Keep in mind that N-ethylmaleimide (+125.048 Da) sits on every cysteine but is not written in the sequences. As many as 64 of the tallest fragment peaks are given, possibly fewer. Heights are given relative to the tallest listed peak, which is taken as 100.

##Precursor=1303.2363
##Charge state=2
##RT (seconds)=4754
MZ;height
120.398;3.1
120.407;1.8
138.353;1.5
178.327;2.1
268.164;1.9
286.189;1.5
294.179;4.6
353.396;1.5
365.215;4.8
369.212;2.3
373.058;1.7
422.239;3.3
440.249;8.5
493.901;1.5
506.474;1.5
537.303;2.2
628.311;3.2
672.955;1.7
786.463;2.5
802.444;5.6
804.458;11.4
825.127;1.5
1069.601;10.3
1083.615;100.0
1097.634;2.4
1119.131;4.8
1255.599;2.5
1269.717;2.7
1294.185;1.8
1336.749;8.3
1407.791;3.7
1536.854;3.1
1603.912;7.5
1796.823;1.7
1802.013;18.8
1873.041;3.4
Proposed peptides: {"TPVAAPPVAPTPVAPAVPAVPIATSSAR": "fairly high, 90%"}
Chemical formula: C119H197N31O34 | Calculated mass: 2604.4639 Da | Error: -2.3 ppm | Matched intensity: 85% | Bonds covered: 10 of 27 | Residues the ladder does not order: T1-A4, P7-V8, P10-T11, P12-V13, P15-V17, P18-V20, P21-R28
Ions assigned:
268.16 → int PVA
294.18 → int PPV
365.22 → int APPV
369.21 → b4
422.24 → b5-H2O
440.25 → b5
537.30 → b6
802.44 → y8
804.46 → b9
1069.60 → y11
1083.62 → y23 2+
1119.13 → y24 2+
1269.72 → b14
1336.75 → y14
1407.79 → y15
1603.91 → y17
1802.01 → y19
1873.04 → y20

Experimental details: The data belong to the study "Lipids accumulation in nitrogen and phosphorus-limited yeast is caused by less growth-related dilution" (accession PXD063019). Species in the dataset: Yarrowia lipolytica and Rhodotorula toruloides. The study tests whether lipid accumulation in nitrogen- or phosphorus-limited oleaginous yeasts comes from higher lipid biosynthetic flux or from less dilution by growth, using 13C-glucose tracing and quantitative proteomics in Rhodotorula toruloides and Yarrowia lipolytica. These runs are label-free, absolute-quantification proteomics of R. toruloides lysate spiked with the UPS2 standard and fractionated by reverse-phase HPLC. Sample conditions: strain: IFO0880; material: cells; method: label-free data-dependent acquisition, Orbitrap Fusion Lumos. The peptides result from digestion with trypsin. Peptides were fragmented with HCD.